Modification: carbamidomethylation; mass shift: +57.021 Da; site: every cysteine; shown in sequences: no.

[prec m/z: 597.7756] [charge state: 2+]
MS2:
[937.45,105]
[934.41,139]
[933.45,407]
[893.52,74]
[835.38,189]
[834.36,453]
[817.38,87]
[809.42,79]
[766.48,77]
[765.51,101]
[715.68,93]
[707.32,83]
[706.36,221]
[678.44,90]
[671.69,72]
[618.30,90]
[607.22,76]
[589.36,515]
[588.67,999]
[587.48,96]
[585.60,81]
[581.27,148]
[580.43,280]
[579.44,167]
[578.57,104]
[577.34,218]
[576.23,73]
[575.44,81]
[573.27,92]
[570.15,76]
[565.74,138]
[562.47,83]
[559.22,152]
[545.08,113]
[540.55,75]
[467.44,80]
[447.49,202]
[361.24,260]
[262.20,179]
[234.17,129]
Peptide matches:
1) NFVQEPM(ox)GEK (confidence 0.99)
Modified residues: oxidation on M7 | Calculated mass: 1193.5387 Da | Precursor error: -1.7 ppm | Share of listed intensity explained: 52% | Backbone bonds with an ion: 4 of 9 | Measured neutral mass: 1193.537 Da | Stretches of unproven order: N1-F2, P6-K10
Explained peaks:
mz,ion
234.17,a2+
262.20,b2+
361.24,b3+
467.44,y8++
577.34,y5+
588.67,parent-H2O++
618.30,b5+
706.36,y6+
707.32,y6+ isotope
817.38,y7-NH3+
834.36,y7+
835.38,y7+ isotope
933.45,y8+
934.41,y8+ isotope

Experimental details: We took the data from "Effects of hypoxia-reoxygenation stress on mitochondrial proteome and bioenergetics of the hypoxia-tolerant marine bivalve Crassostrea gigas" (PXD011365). The specimen is from Magallana gigas. Conditions of this sample: material: gill mitochondria; extract: phosphoprotein-enriched mitochondrial proteins. The protease here was trypsin. Fragment masses are of low resolution, good to about 0.5 m/z.